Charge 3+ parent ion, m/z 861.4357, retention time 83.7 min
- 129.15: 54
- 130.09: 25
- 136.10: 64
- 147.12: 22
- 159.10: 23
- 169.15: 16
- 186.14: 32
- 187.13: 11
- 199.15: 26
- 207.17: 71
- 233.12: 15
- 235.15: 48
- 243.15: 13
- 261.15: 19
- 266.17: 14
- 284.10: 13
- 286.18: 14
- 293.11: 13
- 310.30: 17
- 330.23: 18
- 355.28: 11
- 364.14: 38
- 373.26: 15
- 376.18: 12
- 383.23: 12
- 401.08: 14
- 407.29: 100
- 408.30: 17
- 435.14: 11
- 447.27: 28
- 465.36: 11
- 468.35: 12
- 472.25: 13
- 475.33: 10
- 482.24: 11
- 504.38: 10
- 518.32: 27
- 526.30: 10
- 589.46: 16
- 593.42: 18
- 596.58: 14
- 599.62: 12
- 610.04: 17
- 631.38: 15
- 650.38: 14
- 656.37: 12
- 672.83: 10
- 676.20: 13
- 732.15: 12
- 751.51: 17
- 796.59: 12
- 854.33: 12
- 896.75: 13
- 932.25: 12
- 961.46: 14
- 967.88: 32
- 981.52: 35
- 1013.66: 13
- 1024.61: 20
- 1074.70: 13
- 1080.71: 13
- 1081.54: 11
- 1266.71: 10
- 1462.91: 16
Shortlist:
#1 AYEATIAASGGKPVWVTETGWPYK - confident, 99%
Error: -0.0 ppm
Share of listed intensity explained: 57%
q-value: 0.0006
Precursor neutral mass: 2581.285 Da
Peaks accounted for: 129.15 is y1-H2O+, 136.10 is imm. Y, 147.12 is y1+, 159.10 is imm. W, 207.17 is a2+, 235.15 is b2+, 293.11 is y2-NH3+, 310.30 is y2+, 364.14 is b3+, 407.29 is y3+, 408.30 is y3+ 13C, 435.14 is b4+, 518.32 is b5-H2O+, 593.42 is y4+, 631.38 is b6-H2O+, 650.38 is y5+, 732.15 is y12++, 751.51 is y6+, 896.75 is y16++, 932.25 is y17++, 967.88 is y18++, 981.52 is y8+, 1074.70 is y20++, 1080.71 is y9+, 1081.54 is y9+ 13C, 1266.71 is y10+, 1462.91 is y12+

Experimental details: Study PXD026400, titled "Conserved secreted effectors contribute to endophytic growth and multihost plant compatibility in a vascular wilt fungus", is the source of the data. Sample origin: Fusarium oxysporum f. sp. lycopersici 4287. The study looks for fungal effectors (Early Root Compatibility effectors) that Fusarium oxysporum secretes during early growth on host and non-host plant roots. Secreted proteins were profiled by LC-MS/MS from apoplastic fluid of infected tomato roots or from fungal culture filtrate. Only one run, likely a culture filtrate sample, is included here. The proteins underwent trypsin digestion. The instrument was LTQ Orbitrap Elite. Fragments were measured at unit resolution, so match them within 0.5 m/z.